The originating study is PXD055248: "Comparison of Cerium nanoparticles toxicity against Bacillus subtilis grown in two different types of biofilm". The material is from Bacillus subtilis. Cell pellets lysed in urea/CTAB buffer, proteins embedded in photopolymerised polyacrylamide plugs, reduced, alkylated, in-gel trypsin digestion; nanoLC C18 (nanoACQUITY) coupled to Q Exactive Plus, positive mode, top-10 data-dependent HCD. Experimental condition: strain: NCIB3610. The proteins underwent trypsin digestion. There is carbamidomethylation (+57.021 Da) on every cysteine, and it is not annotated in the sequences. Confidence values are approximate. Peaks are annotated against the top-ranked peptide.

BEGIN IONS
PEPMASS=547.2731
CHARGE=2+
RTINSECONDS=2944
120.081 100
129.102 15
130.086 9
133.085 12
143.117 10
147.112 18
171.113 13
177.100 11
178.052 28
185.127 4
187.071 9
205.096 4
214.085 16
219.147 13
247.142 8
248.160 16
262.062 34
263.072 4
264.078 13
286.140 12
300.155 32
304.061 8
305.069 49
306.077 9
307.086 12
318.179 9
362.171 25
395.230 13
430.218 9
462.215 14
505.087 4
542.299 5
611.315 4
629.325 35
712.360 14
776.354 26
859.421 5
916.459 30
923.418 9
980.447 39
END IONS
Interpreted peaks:
mz,ion
147.112,y1
248.160,y2
395.230,y3
542.299,y4
629.325,y5
776.354,y6
923.418,y7
462.215,y7++
980.447,y8
171.113,b2
318.179,b3
129.102,y1-H2O
130.086,y1-NH3
611.315,y5-H2O
712.360,y6-CH4SO
430.218,y7-CH4SO++
143.117,a2
177.100,int GF-CO
205.096,int GF
120.081,imm(F)
Proposed peptide: LGFM(ox)SFFTK
Confidence in the match: confident
Calculated mass: 1092.5314 Da
Cleavages seen: 8 of 8
Source protein: Dihydrolipoyllysine-residue succinyltransferase component of 2-oxoglutarate dehydrogenase complex (odhB, P16263)
Measured neutral mass: 1092.532 Da
Residues the ladder does not order: none